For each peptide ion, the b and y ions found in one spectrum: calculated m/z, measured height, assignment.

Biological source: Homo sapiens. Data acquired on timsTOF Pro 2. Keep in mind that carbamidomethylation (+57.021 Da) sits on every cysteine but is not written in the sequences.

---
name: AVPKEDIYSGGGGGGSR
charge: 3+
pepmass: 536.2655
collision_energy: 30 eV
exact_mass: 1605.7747
mass: [376.194, 433.215, 484.233, 490.237, 547.258, 604.280, 640.330, 673.323, 691.312, 753.414, 854.375, 1211.529]
int: [740, 980, 1000, 780, 200, 760, 220, 740, 600, 580, 200, 500]
annotation: ["y(4)", "y(5)", "y(11)^2", "y(6)", "y(7)", "y(8)", "b(6)", "b(15)^2", "y(9)", "b(7)", "y(10)", "y(13)"]

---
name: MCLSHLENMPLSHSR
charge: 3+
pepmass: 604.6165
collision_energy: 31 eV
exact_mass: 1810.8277
mass: [262.151, 315.130, 348.693, 399.210, 436.194, 486.242, 493.215, 535.756, 592.298, 599.326, 696.379, 827.419, 941.462, 1070.505]
int: [136, 543, 741, 370, 506, 531, 284, 370, 123, 1000, 741, 827, 161, 741]
annotation: ["y(2)", "b(5)^2", "y(6)^2", "y(3)", "b(7)^2", "y(4)", "b(8)^2", "y(9)^2", "y(10)^2", "y(5)", "y(6)", "y(7)", "y(8)", "y(9)"]

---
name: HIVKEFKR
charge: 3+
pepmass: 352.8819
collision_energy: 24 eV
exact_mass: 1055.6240
mass: [251.150, 303.214, 350.219, 354.214, 403.748, 441.763, 450.282, 579.325, 707.420, 806.488]
int: [1000, 260, 320, 290, 290, 590, 660, 890, 300, 240]
annotation: ["b(2)", "y(2)", "b(3)", "y(5)^2", "y(6)^2", "b(7)^2", "y(3)", "y(4)", "y(5)", "y(6)"]

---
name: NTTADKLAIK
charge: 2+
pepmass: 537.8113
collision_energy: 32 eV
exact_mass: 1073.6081
mass: [216.098, 260.197, 331.234, 444.318, 572.413, 631.305, 687.440, 744.389, 758.477, 815.426, 859.525, 928.510, 960.572]
int: [675, 675, 650, 289, 530, 133, 1000, 518, 735, 120, 783, 120, 289]
annotation: ["b(2)", "y(2)", "y(3)", "y(4)", "y(5)", "b(6)", "y(6)", "b(7)", "y(7)", "b(8)", "y(8)", "b(9)", "y(9)"]

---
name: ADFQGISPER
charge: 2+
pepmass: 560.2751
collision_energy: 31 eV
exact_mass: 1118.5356
mass: [401.214, 488.246, 601.330, 658.352, 786.410, 933.479]
int: [108, 774, 480, 1000, 392, 274]
annotation: ["y(3)", "y(4)", "y(5)", "y(6)", "y(7)", "y(8)"]

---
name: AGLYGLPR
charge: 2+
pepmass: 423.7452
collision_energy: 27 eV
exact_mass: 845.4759
mass: [272.172, 385.256, 405.213, 442.277, 605.341, 718.425, 775.446]
int: [177, 323, 54, 1000, 1000, 231, 376]
annotation: ["y(2)", "y(3)", "b(4)", "y(4)", "y(5)", "y(6)", "y(7)"]

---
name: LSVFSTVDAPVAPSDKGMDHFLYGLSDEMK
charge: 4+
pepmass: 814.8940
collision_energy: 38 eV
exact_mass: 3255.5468
mass: [278.153, 300.192, 407.196, 447.260, 522.223, 609.255, 670.321, 722.339, 779.360, 849.435, 901.953, 942.424, 943.427, 986.943, 1035.469, 1055.508, 1070.988, 1120.522, 1169.048, 1202.576, 1204.567, 1262.080, 1284.683, 1311.614, 1339.635, 1371.715]
int: [483, 396, 466, 379, 414, 362, 414, 948, 672, 362, 172, 776, 793, 431, 1000, 172, 190, 414, 414, 172, 190, 172, 190, 241, 172, 172]
annotation: ["y(2)", "b(3)", "y(3)", "b(4)", "y(4)", "y(5)", "y(11)^2", "y(6)", "y(7)", "b(8)", "b(18)^2", "y(8)", "y(16)^2", "y(17)^2", "y(18)^2", "y(9)", "y(19)^2", "y(20)^2", "y(21)^2", "y(10)", "y(22)^2", "y(23)^2", "b(13)", "y(24)^2", "y(11)", "b(14)"]

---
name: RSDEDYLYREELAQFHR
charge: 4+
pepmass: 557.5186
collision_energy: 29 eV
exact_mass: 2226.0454
mass: [312.178, 329.675, 359.167, 459.246, 488.210, 587.305, 593.310, 599.778, 603.237, 658.342, 664.299, 674.841, 728.821, 731.383, 766.300, 785.363, 812.915, 820.881, 870.429, 879.384, 884.910, 900.469, 1029.511, 1042.448]
int: [475, 125, 125, 638, 737, 312, 650, 1000, 712, 800, 462, 900, 612, 612, 913, 837, 137, 538, 262, 500, 387, 125, 525, 725]
annotation: ["y(2)", "y(5)^2", "b(3)", "y(3)", "b(4)", "y(4)", "y(9)^2", "b(9)^2", "b(5)", "y(5)", "b(10)^2", "y(10)^2", "b(11)^2", "y(11)^2", "b(6)", "b(12)^2", "y(12)^2", "b(13)^2", "y(13)^2", "b(7)", "b(14)^2", "y(7)", "y(8)", "b(8)"]

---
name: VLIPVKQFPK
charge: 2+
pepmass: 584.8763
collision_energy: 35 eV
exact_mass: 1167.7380
mass: [213.160, 244.166, 391.234, 519.293, 647.388, 843.509, 956.593, 1069.677]
int: [356, 577, 779, 394, 221, 1000, 212, 269]
annotation: ["b(2)", "y(2)", "y(3)", "y(4)", "y(5)", "y(7)", "y(8)", "y(9)"]

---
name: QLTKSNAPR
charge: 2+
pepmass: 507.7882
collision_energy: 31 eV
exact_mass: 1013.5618
mass: [272.172, 343.198, 343.209, 457.252, 558.325, 672.367, 672.379, 743.405, 886.510]
int: [1000, 919, 135, 662, 554, 676, 811, 351, 135]
annotation: ["y(2)", "b(3)", "y(3)", "y(4)", "b(5)", "b(6)", "y(6)", "b(7)", "y(8)"]

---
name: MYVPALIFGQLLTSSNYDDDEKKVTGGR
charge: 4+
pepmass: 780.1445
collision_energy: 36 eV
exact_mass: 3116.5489
mass: [289.162, 295.111, 390.210, 394.180, 437.759, 489.278, 495.272, 552.786, 610.299, 617.373, 675.353, 691.831, 745.468, 748.852, 788.438, 792.368, 835.884, 874.510, 886.408, 935.506, 942.950, 989.537, 992.527, 999.492, 1092.032, 1120.586, 1165.567, 1219.591, 1222.109, 1233.670, 1314.169, 1670.762]
int: [756, 526, 141, 795, 308, 333, 474, 474, 718, 269, 449, 308, 551, 577, 321, 321, 1000, 590, 372, 333, 654, 295, 333, 321, 269, 141, 628, 269, 295, 372, 282, 282]
annotation: ["y(3)", "b(2)", "y(4)", "b(3)", "y(8)^2", "y(5)", "y(9)^2", "y(10)^2", "y(11)^2", "y(6)", "b(6)", "y(12)^2", "y(7)", "y(13)^2", "b(7)", "y(14)^2", "y(15)^2", "y(8)", "y(16)^2", "b(8)", "y(17)^2", "y(9)", "b(9)", "y(18)^2", "y(20)^2", "b(10)", "y(21)^2", "y(11)", "y(22)^2", "b(11)", "y(24)^2", "y(15)"]

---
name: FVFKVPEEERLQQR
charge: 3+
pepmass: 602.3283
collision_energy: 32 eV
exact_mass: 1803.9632
mass: [247.144, 415.236, 479.757, 544.278, 544.320, 592.805, 621.376, 631.332, 642.339, 706.386, 779.920, 829.455, 958.506]
int: [47, 441, 89, 161, 123, 1000, 47, 237, 259, 356, 347, 93, 42]
annotation: ["b(2)", "y(6)^2", "y(7)^2", "y(8)^2", "y(4)", "y(9)^2", "b(5)", "b(10)^2", "y(10)^2", "y(11)^2", "y(12)^2", "y(13)^2", "y(7)"]

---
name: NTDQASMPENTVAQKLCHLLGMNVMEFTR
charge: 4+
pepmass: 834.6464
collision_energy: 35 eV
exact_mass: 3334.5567
mass: [216.098, 331.125, 423.235, 459.183, 530.221, 552.278, 617.253, 683.318, 748.293, 782.387, 896.429, 988.997, 1024.516, 1027.470, 1074.050, 1084.491, 1088.431, 1181.595, 1197.575, 1294.643, 1310.660, 1360.163, 1439.198, 1607.749]
int: [312, 387, 562, 1000, 800, 413, 125, 150, 788, 625, 125, 513, 125, 125, 300, 750, 300, 288, 312, 125, 137, 587, 300, 137]
annotation: ["b(2)", "b(3)", "y(3)", "b(4)", "b(5)", "y(4)", "b(6)", "y(5)", "b(7)", "y(6)", "y(7)", "y(16)^2", "y(17)^2", "y(8)", "y(18)^2", "y(9)", "b(10)", "y(20)^2", "y(10)", "y(22)^2", "y(11)", "y(23)^2", "y(25)^2", "y(13)"]

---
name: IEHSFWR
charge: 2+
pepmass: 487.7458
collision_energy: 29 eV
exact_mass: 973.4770
mass: [243.134, 361.198, 467.225, 508.267, 595.299, 732.358, 861.400]
int: [128, 500, 349, 419, 1000, 570, 477]
annotation: ["b(2)", "y(2)", "b(4)", "y(3)", "y(4)", "y(5)", "y(6)"]